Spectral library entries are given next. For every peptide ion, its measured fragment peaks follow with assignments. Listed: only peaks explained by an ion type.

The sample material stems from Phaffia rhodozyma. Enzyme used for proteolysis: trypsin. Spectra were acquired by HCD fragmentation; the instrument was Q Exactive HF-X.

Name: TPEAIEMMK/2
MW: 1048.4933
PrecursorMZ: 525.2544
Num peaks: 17
129.10 222 y1-18
130.09 350 y1-17
147.11 251 y1
171.11 411 a2
199.11 418 b2
278.15 143 y2
298.14 131 internal-PEA
314.17 92 internal-EAI
328.15 68 b3
409.19 178 y3
474.73 999 y8^2
538.24 176 y4
651.32 183 y5
722.36 485 y6
833.39 95 y7-18
851.40 442 y7
948.45 133 y8
ID confidence: 0.99

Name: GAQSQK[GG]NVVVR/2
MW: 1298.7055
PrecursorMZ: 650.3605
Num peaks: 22
129.07 344 b2
158.09 91 y1-17
175.12 999 y1
216.10 113 internal-QS
229.13 95 a3
257.12 290 b3
274.19 390 y2
326.15 89 b4-18
344.16 177 b4
373.26 484 y3
470.27 101 y7-17^2
472.32 141 y4
522.30 169 y8^2
577.32 374 y9-18^2
586.37 507 y5
621.85 165 y10^2
641.35 66 p-18^2
641.85 96 p-17^2
828.50 579 y6
939.53 72 y7-17
956.56 346 y7
1043.60 934 y8
ID confidence: 0.99

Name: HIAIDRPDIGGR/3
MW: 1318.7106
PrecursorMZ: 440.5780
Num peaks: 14
110.07 663 immonium H
158.09 80 y1-17
175.12 253 y1
223.15 497 a2
251.15 191 b2
272.14 82 y3-17
289.16 116 y3
385.72 161 y7^2
402.25 264 y4
499.77 78 y9^2
516.29 120 b9^2
535.29 999 y10^2
591.83 408 y11^2
614.33 81 y6
ID confidence: 0.99

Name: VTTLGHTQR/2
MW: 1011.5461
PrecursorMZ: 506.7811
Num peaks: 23
110.07 175 immonium H
173.13 363 a2
175.12 362 y1
183.11 199 b2-18
187.14 461 internal-TL-28
201.12 247 b2
215.14 181 internal-TL
239.11 71 internal-HT
271.15 129 y4^2
284.16 387 b3-18
299.66 127 y5^2
303.18 72 y2
356.20 201 y6^2
397.72 222 y7-18^2
406.72 320 y7^2
448.24 73 y8-18^2
457.25 255 y8^2
497.77 76 p-18^2
541.28 254 y4
598.31 999 y5
711.39 398 y6
812.44 660 y7
913.48 209 y8
ID confidence: 0.99

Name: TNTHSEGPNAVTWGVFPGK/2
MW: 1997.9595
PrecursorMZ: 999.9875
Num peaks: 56
110.07 79 immonium H
120.08 32 immonium F
129.10 54 y1-18
130.09 25 y1-17
147.11 69 y1
155.08 24 internal-GP
159.09 44 immonium W
186.12 30 y2-18
204.13 118 y2
216.10 25 b2
225.10 28 internal-HS
239.11 34 internal-TH
283.18 55 y3-18
301.19 999 y3
426.21 81 a4
430.24 44 y4-18
436.19 43 b4-18
448.26 390 y4
454.20 121 b4
523.22 29 b5-18
541.24 107 b5
604.35 159 y6
652.27 82 b6-18
670.28 96 b6
689.31 24 b13-18^2
709.29 30 b7-18
717.82 39 b14-18^2
726.83 80 b14^2
727.30 79 b7
790.42 84 y7
841.92 87 y16^2
891.47 114 y8
892.45 61 y17^2
938.39 26 b9
990.54 38 y9
990.98 84 p-18^2
1009.43 71 b10
1061.58 24 y10
1080.50 29 a11
1091.48 30 b11-17
1108.50 146 b11
1191.54 43 b12-18
1209.54 47 b12
1272.67 65 y12
1329.70 127 y13
1377.62 28 b13-18
1395.62 48 b13
1452.64 39 b14
1458.74 57 y14
1523.72 27 a15
1533.70 30 b15-18
1545.77 135 y15
1551.72 118 b15
1670.80 27 a16
1680.77 34 b16-18
1698.79 170 b16
ID confidence: 0.99